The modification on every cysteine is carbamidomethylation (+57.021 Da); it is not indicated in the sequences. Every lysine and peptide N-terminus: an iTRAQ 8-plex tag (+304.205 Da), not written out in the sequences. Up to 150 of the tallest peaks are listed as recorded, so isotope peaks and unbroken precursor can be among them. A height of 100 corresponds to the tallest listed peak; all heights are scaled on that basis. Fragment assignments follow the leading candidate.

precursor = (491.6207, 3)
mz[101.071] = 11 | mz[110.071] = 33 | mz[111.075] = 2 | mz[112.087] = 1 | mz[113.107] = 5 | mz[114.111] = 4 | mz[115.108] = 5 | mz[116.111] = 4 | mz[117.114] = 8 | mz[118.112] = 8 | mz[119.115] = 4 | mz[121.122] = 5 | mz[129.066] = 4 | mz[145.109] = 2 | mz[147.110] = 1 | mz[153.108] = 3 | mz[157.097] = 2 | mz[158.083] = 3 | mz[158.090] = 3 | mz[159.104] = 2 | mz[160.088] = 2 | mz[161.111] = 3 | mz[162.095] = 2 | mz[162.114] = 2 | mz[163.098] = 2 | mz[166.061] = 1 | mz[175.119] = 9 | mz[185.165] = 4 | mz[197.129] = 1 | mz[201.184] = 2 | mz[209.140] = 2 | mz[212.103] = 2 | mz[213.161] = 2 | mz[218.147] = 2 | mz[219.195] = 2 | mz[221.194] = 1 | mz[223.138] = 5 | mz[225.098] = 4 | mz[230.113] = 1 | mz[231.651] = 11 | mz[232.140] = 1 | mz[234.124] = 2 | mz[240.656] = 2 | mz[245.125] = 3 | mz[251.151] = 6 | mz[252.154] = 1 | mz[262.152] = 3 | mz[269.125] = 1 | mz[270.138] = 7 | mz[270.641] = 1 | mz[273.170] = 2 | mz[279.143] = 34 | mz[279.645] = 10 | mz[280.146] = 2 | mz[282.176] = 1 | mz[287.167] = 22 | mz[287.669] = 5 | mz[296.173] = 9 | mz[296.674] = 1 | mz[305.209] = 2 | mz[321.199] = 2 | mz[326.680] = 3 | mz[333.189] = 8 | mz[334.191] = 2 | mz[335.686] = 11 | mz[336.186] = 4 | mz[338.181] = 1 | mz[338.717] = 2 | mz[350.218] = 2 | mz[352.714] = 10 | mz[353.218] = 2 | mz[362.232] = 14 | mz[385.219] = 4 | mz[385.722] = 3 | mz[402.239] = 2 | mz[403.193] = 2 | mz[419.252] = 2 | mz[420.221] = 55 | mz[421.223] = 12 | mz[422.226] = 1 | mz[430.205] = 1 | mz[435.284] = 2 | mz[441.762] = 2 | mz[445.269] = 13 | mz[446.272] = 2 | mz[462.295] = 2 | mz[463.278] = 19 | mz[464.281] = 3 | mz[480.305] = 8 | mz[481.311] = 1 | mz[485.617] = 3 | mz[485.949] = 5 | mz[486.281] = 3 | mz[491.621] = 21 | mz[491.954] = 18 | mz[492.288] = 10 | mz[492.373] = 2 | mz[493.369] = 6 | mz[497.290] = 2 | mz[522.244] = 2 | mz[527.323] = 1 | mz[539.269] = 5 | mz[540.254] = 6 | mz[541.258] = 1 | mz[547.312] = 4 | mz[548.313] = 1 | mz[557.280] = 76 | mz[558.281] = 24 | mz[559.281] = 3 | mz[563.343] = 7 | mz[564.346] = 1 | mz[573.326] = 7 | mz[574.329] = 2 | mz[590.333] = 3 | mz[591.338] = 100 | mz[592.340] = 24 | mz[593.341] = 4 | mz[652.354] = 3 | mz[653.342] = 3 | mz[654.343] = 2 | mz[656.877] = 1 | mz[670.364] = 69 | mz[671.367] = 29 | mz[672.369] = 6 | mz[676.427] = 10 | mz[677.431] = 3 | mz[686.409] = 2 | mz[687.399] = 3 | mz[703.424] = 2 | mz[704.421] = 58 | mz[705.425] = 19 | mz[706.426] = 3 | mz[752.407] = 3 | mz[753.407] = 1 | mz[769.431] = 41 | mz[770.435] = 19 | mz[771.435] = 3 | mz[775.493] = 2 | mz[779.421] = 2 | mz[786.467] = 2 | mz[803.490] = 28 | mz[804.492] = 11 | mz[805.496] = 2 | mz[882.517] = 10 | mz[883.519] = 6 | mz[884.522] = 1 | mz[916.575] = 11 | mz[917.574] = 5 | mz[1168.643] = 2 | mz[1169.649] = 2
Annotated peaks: y1 +R = 175.119, y2 +S = 262.152, y3 +A = 333.189, y4 +S = 420.221, y5 +H = 557.280, y5^2 = 279.143, y6 +L = 670.364, y6^2 = 335.686, y7 +V = 769.431, y7^2 = 385.219, y8 +I = 882.517, y8^2 = 441.762, b1 +G = 362.232, b2 +T = 463.278, b3 +Q = 591.338, b4 +I = 704.421, b5 +V = 803.490, b6 +L = 916.575, b7^2 +H = 527.323, y1-NH3 = 158.090, y2-NH3 = 245.125, y4-NH3 = 403.193, y5-H2O = 539.269, y5-NH3 = 540.254, y5-H2O^2 = 270.138, y6-H2O = 652.354, y6-NH3 = 653.342, y6-H2O^2 = 326.680, y7-NH3 = 752.407, y10-H2O^2 = 547.312, b2-H2O = 445.269, b3-H2O = 573.326, b4-H2O = 686.409, b4-NH3 = 687.399, b5-NH3 = 786.467, a2 = 435.284, a3 = 563.343, a4 = 676.427, a5 = 775.493, prec-H2O^3 = 485.617, prec-NH3^3 = 485.949, prec^3 = 491.621, int(IV-CO) = 185.165, int(TQ-H2O) = 212.103, int(IV) = 213.161, int(HS) = 225.098, int(TQ) = 230.113, int(LH) = 251.151, int(LHS) = 338.181, int(VLH) = 350.218, imm(Q) = 101.071, imm(H) = 110.071, imm(R-NH3) = 112.087, reporter ion = 113.107, reporter ion = 114.111, reporter ion = 115.108, reporter ion = 116.111, reporter ion = 117.114, reporter ion = 118.112, reporter ion = 119.115, reporter ion = 121.122, imm(H) 13C = 111.075, int(LH) 13C = 252.154, y5-H2O^2 13C = 270.641, y5^2 13C = 279.645, y5^2 13C2 = 280.146, y3 13C = 334.191, y6^2 13C = 336.186, y7^2 13C = 385.722, y4 13C = 421.223, y4 13C2 = 422.226, b2-H2O 13C = 446.272, b2 13C = 464.281, prec-NH3^3 13C = 486.281, prec^3 13C = 491.954, prec^3 13C2 = 492.288, y5-NH3 13C = 541.258, y5 13C = 558.281, y5 13C2 = 559.281, a3 13C = 564.346, b3-H2O 13C = 574.329, b3 13C = 592.340, b3 13C2 = 593.341, y6-NH3 13C = 654.343, y6 13C = 671.367, y6 13C2 = 672.369, a4 13C = 677.431, b4 13C = 705.425, b4 13C2 = 706.426, y7-NH3 13C = 753.407, y7 13C = 770.435, y7 13C2 = 771.435, b5 13C = 804.492, b5 13C2 = 805.496, y8 13C = 883.519, y8 13C2 = 884.522, b6 13C = 917.574
Proposed peptide: GTQIVLHSASR (99%)
PTMs: only the fixed ones
Formula: C56[13C]7H109N20[15N]O19
Precursor mass error: -0.8 ppm
Cleavages seen: 10 of 10
Protein: NAD-dependent epimerase/dehydratase domain-containing protein (PTTT1_LOCUS32753, A0A8J9S9Z5)
Position in protein: 115-125
Precursor neutral mass: 1471.840 Da

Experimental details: The sample material stems from Phaeodactylum tricornutum. Experimental condition: material: cells. Enzyme used for proteolysis: trypsin. Data acquired on LTQ Orbitrap Velos.